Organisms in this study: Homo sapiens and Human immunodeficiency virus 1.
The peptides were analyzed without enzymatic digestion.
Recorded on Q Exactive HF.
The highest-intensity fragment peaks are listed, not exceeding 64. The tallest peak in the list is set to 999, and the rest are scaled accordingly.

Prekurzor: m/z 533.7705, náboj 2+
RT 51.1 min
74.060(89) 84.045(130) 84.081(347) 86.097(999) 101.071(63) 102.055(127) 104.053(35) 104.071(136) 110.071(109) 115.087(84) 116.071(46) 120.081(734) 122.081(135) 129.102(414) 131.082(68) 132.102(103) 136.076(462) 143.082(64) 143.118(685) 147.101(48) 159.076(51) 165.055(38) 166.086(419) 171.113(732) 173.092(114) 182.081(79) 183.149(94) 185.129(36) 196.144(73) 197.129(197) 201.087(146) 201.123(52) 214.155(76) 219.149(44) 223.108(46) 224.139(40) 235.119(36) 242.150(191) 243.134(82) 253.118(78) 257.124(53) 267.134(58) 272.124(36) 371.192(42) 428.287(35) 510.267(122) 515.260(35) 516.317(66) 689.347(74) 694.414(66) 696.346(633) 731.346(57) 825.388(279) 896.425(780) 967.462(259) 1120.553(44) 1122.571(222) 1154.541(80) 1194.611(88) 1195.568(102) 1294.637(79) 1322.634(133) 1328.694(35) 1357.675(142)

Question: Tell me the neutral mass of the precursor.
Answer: 1065.526 Da, found by subtracting 1.00728 from the m/z and multiplying the difference by 2.

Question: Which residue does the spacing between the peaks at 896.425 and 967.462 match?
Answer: The two peaks differ by 71.037; this matches alanine (A), residue mass 71.037.

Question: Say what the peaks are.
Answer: 166.086 -> y1 +F, 267.134 -> y2 +T, 510.267 -> y4 +RS, 696.346 -> y5 +W, 825.388 -> y6 +E, 896.425 -> y7 +A, 967.462 -> y8 +A, 171.113 -> b2 +VA, 242.150 -> b3 +A, 371.192 -> b4 +E, 224.139 -> b3-18, 143.118 -> a2, 214.155 -> a3, 115.087 -> AA-28 internal, 143.082 -> AA internal, 173.092 -> AE-28 internal, 201.087 -> AE internal, 272.124 -> AAE internal, 74.060 -> Imm-T, 84.045 -> Imm-E-18, 102.055 -> Imm-E, 120.081 -> Imm-F

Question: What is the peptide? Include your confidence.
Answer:
1. VAAEWRSTF [firm]

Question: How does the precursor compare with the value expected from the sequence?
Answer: Since the calculated m/z is 533.7694, the error works out to +2.0 ppm.

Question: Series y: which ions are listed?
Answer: y1, y2, y4, y5, y6, y7 and y8.